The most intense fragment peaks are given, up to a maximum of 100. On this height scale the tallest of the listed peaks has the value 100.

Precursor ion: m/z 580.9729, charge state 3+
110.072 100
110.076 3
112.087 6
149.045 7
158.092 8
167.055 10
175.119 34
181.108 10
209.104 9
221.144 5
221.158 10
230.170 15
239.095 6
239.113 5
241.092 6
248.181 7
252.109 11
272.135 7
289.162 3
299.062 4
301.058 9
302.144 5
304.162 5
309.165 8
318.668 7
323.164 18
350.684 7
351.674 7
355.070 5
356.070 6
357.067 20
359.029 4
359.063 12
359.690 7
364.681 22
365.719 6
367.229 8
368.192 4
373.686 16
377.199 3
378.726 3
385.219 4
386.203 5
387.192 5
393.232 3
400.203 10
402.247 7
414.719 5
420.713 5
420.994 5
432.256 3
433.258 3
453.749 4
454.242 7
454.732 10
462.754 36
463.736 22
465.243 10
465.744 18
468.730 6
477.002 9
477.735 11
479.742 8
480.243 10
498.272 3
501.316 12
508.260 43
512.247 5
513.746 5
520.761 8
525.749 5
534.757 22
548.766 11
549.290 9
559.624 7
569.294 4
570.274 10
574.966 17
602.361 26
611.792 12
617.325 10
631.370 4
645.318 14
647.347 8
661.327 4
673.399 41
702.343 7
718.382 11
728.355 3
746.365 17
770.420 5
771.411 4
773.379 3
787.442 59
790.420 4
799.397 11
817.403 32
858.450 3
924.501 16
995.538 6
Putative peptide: (tmt)-YDHTAHNATVLNR
Certainty: confident
Could also be: n/a
Mods: a TMT 6/10/11-plex tag on the N-terminus
Molecular formula: C72[13C]4H118N23[15N]O23
Monoisotopic mass: 1739.8906 Da
Explained intensity: 65%
Bond coverage: 12 of 12
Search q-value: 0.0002
Protein: Glycosyltransferase family 2 protein (E8L03_13945, A0ABX6NI99)
Protein positions: 294-306
Protein's organism: Oceanidesulfovibrio marinus
Residues the ladder does not order: none
Peak assignments: y1 (175.119), y2 (289.162), y3 (402.247), y4 (501.316), y5 (602.361), y6 (673.399), y7 (787.442), y8 (924.501), y8++ (462.754), y9 (995.538), y9++ (498.272), y11++ (617.325), b1 (393.232), b2 (508.260), b3 (645.318), b3++ (323.164), b4 (746.365), b4++ (373.686), b5 (817.403), b6++ (477.735), b7++ (534.757), b8++ (570.274), y1-NH3 (158.092), y2-NH3 (272.135), y3-NH3 (385.219), y7-NH3 (770.420), y8-H2O++ (453.749), y8-NH3++ (454.242), b4-H2O (728.355), b4-H2O++ (364.681), b5-H2O (799.397), b5-H2O++ (400.203), b6-H2O++ (468.730), b7-H2O++ (525.749), b9-H2O++ (611.792), b10-H2O++ (661.327), parent-H2O+++ (574.966), int(AH-CO) (181.108), int(AH) (209.104), int(HT) (239.113), int(HN) (252.109), int(NATV) (386.203), H immonium (110.072), R-NH3 immonium (112.087), cleaved tag (230.170)

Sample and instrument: The sample comes from Oceanidesulfovibrio marinus. Sample conditions: run type: fraction series; strain: CS1; material: cells. The protein sample was treated with trypsin for digestion. Fragmentation was carried out by HCD, with Q Exactive Plus as the instrument.